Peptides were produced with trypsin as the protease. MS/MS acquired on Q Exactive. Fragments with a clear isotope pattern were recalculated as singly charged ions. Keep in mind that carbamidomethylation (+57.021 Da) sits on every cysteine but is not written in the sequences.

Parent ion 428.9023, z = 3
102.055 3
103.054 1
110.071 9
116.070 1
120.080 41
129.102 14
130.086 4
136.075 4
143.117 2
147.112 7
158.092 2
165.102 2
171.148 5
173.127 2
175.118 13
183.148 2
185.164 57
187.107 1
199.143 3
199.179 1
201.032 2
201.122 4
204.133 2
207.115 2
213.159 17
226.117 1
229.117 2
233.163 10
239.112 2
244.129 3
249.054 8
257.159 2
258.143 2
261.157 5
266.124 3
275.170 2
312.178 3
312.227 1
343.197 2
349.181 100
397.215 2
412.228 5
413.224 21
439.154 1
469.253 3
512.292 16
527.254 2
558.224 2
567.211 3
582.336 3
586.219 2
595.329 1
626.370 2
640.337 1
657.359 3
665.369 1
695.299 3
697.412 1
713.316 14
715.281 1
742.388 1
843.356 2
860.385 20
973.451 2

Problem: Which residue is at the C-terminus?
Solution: It is lysine (K).

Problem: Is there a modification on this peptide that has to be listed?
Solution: Modifications to report: none.

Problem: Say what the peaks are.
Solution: 147.112: y1+ +K | 275.170: y2+ +Q | 412.228: y3+ +H | 527.254: y4+ +D | 713.316: y6+ +GE | 860.385: y7+ +F | 213.159: b2+ +LV | 312.227: b3+ +V | 129.102: y1-H2O+ | 130.086: y1-NH3+ | 257.159: y2-H2O+ | 258.143: y2-NH3+ | 843.356: y7-NH3+ | 185.164: a2+ | 171.148: VV-CO internal | 199.143: VV internal | 233.163: LF-CO internal | 261.157: LF internal | 266.124: HQ internal | 439.154: GEDH internal | 102.055: Imm-E | 110.071: Imm-H | 120.080: Imm-F

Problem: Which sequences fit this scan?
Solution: LVVLFGEDHQK (confidence 99%)